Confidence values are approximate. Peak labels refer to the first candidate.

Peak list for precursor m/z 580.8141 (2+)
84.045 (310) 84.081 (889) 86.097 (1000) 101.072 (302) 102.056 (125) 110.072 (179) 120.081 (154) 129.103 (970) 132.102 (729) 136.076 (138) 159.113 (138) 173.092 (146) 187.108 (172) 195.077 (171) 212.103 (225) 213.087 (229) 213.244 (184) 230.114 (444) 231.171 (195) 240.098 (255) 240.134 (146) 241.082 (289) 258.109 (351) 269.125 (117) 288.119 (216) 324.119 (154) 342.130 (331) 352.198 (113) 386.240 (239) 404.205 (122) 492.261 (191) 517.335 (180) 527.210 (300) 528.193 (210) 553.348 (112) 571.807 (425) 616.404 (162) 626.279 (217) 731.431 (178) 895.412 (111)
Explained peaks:
- 132.10: y1 +L
- 231.17: y2 +V
- 517.34: y5 +KAS
- 616.40: y6 +V
- 731.43: y7 +D
- 258.11: b2 +QE
- 240.10: b2-H2O
- 241.08: b2-NH3
- 342.13: b3-NH3
- 527.21: b5-H2O
- 528.19: b5-NH3
- 626.28: b6-H2O
- 101.07: a1
- 230.11: a2
- 571.81: p-H2O++
- 159.11: SV-CO internal
- 173.09: TA internal
- 187.11: SV internal
- 288.12: TAD internal
- 386.24: VKAS internal
- 84.05: immonium E-H2O
- 84.08: immonium K-NH3
- 86.10: immonium L/I
- 102.06: immonium E
Candidate peptides:
- QETADVKASVL [secure]
Calculated monoisotopic mass: 1159.6085 Da
Error: +4.5 ppm
Backbone bonds with an ion: 6 of 10
Organism: Homo sapiens
Measured neutral mass: 1159.614 Da

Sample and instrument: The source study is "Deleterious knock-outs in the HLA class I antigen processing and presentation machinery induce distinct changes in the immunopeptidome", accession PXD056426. Sample organism: Homo sapiens. HLA-I complexes immunoprecipitated with cross-linked W6/32 antibody from 10^8 cells, C18 desalting, iRT spike-in; Easy-nLC 1200 with 450 mm C18 column, 120 min gradient, Q Exactive HF-X, DDA Top20 and DIA. Recorded for this sample: strain: HAP1; material: cultured cells; extract: HLA class I immunopeptides (W6/32 immunoprecipitation). No protease digestion was performed before the peptides were measured. Spectra were acquired by HCD fragmentation.